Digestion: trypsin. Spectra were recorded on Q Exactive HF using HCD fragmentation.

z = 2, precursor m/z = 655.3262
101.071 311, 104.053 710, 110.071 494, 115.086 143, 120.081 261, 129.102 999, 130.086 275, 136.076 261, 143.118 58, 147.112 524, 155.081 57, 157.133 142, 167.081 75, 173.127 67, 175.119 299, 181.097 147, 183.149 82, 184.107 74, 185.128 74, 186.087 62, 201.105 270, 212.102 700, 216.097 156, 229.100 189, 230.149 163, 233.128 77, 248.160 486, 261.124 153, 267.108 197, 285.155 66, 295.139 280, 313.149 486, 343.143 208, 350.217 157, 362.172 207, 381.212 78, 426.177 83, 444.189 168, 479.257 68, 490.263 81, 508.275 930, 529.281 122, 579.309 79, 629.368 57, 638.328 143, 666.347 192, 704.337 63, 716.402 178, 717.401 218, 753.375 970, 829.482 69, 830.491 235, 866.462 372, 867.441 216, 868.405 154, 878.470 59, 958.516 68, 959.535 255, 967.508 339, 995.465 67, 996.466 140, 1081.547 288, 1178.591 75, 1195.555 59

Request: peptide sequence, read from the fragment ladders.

Converting the precursor at m/z 655.3262 (2+) to neutral mass gives 1308.638 Da.

With water plus a proton (19.018) as the starting point, the y ladder from the C-terminus reads:
y1 147.112: +128.094 = K
y2 248.160: +101.048 = T
y4 508.275: +260.115 = maybe L/I + M(+15.99), or P + Y; order not shown
y5 579.309: +71.034 = A
y6 666.347: +87.038 = S
y7 753.375: +87.028 = S
y8 866.462: +113.087 = L/I
y9 967.508: +101.046 = T
y10 1081.547: +114.039 = N
Difference between MH+ and the last y ion: 228.10 = maybe D + L/I, or E + V, or M + P, or N + N; order not shown

From a start of one proton (1.007), the b ions read from the N-terminal end:
b2 229.100: +228.093 = maybe D + L/I, or E + V, or M + P, or N + N; order not shown
b3 343.143: +114.043 = N
b4 444.189: +101.046 = T

Result: <228.093>NTLSSA<260.115>TK, incomplete where a mass is shown. Mass does not tell L from I, so L stands for either.

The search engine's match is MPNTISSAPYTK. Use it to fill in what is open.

228.093 Da is MP, whose residues add up to 228.093.
260.115 Da is PY, whose residues add up to 260.116.
The peptide's calculated mass is 1308.638 Da.

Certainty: 99%
Peak labels: [(129.102, "y1-18"), (753.375, "y7"), (508.275, "y4"), (104.053, "imm M"), (212.102, "internal PN"), (147.112, "y1"), (248.160, "y2"), (313.149, "internal PNT"), (866.462, "y8"), (967.508, "y9"), (1081.547, "y10"), (295.139, "internal PNT-18"), (130.086, "y1-17"), (201.105, "a2"), (136.076, "imm Y"), (343.143, "b3"), (362.172, "internal PYT"), (666.347, "y6"), (229.100, "b2"), (444.189, "b4"), (230.149, "y2-18"), (216.097, "internal NT"), (261.124, "internal PY"), (426.177, "b4-18"), (490.263, "y4-18"), (579.309, "y5"), (233.128, "internal PY-28"), (184.107, "internal PN-28")]